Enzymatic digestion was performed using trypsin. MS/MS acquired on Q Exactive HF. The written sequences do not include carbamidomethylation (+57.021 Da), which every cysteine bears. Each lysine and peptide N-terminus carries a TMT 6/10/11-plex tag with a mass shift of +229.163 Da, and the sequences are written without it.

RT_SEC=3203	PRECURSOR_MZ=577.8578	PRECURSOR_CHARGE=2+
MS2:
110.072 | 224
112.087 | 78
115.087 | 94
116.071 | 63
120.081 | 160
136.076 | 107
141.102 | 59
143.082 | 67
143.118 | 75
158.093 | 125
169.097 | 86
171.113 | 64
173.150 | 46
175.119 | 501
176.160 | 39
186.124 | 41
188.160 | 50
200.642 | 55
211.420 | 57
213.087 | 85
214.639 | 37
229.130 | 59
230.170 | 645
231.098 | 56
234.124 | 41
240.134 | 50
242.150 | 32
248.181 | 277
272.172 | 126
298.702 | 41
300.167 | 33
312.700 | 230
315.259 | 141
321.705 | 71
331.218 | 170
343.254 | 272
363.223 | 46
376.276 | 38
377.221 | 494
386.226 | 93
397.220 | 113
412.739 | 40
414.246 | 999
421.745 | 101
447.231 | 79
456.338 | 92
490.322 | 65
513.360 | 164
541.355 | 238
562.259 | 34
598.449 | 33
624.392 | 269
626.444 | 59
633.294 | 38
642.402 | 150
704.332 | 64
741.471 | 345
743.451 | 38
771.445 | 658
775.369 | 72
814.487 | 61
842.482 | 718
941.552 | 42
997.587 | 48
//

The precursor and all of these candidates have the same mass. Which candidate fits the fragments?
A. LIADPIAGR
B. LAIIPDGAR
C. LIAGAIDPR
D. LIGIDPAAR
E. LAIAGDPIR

Choose D, LIGIDPAAR. Matched b and y ions per candidate: 4 for A, 2 for B, 4 for C, 7 for D and 2 for E.

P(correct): 99%
Annotation: {"175.119": "y1", "414.246": "y4", "343.254": "b1", "456.338": "b2", "513.360": "b3", "626.444": "b4", "741.471": "b5", "158.093": "y1-NH3", "229.130": "y2-NH3", "300.167": "y3-NH3", "397.220": "y4-NH3", "315.259": "a1", "598.449": "a4", "240.134": "internal PAA", "112.087": "imm. R-NH3", "230.170": "whole tag"}